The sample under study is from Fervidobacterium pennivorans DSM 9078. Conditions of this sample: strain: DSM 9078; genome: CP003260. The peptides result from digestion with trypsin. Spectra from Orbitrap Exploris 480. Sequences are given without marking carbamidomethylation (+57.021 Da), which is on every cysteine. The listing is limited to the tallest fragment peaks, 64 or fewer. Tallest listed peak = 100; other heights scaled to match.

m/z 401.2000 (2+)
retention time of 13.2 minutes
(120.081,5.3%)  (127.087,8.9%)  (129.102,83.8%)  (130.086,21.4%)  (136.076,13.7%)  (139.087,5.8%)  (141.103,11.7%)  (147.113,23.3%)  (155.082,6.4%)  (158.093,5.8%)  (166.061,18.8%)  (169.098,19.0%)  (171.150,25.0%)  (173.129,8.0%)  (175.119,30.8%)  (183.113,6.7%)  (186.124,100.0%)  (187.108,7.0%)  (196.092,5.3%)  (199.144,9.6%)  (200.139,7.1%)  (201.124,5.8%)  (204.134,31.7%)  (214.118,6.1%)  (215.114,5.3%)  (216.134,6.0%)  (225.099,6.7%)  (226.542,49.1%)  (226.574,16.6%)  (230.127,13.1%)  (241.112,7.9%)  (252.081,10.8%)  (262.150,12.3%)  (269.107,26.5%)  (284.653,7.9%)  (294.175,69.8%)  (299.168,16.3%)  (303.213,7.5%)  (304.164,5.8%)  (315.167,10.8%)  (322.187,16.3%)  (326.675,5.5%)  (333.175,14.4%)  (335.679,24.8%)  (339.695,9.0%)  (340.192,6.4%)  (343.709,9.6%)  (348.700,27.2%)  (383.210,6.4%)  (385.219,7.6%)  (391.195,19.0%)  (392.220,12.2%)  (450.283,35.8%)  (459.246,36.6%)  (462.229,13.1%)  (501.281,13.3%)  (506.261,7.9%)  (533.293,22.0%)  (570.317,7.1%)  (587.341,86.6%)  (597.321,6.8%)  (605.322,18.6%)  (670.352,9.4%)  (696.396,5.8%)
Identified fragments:
y1 +K	147.11
y2 +G	204.13
y3 +E	333.18
y5 +SI	533.29
y6 +H	670.35
y6++	335.68
b2 +MH	269.11
y1-H2O	129.10
y1-NH3	130.09
y2-H2O	186.12
y2-NH3	187.11
y3-H2O	315.17
y6-H2O++	326.68
a2	241.11
Candidates:
* MHSIEGK - 98%
Theoretical neutral mass: 800.3851 Da | Error: +0.5 ppm | Share of listed intensity explained: 33% | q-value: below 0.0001 | Protein: NADH:ubiquinone oxidoreductase, NADH-binding (51 kD) subunit (Ferpe_1118, H9UCH6) | Location: 293-299 | Taxon: Fervidobacterium pennivorans | Observed mass: 800.385 Da | Residues the ladder does not order: S3-I4